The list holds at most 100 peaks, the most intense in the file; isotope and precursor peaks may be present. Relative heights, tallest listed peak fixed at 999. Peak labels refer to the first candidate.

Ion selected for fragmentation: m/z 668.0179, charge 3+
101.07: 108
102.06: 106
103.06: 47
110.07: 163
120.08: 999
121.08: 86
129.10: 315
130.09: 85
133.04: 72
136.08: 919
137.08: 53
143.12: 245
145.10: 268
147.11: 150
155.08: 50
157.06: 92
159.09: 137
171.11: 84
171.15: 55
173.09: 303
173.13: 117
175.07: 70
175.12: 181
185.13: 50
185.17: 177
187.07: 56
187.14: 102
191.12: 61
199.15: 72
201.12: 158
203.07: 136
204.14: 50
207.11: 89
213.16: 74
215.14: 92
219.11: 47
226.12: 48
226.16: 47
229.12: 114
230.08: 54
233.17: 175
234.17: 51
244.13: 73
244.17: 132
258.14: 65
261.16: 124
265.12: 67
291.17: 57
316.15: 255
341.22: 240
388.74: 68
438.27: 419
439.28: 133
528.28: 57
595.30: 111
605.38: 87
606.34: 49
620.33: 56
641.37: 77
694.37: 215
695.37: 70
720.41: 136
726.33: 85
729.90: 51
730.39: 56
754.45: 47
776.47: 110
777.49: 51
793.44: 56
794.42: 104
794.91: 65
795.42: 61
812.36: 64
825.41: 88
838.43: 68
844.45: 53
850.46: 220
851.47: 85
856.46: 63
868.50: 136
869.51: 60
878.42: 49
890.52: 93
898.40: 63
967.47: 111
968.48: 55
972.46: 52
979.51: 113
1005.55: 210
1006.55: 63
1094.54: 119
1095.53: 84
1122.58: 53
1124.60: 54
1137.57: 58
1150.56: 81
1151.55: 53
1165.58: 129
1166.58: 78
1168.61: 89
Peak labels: none made
Proposed peptide: no confident match

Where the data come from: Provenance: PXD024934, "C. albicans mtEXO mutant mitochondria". The material is from Candida albicans. Sample details: material: isolated mitochondria; extract: FASP trypsin digest. The digesting enzyme was trypsin. The instrument was LTQ Orbitrap Elite, and the fragmentation method was HCD.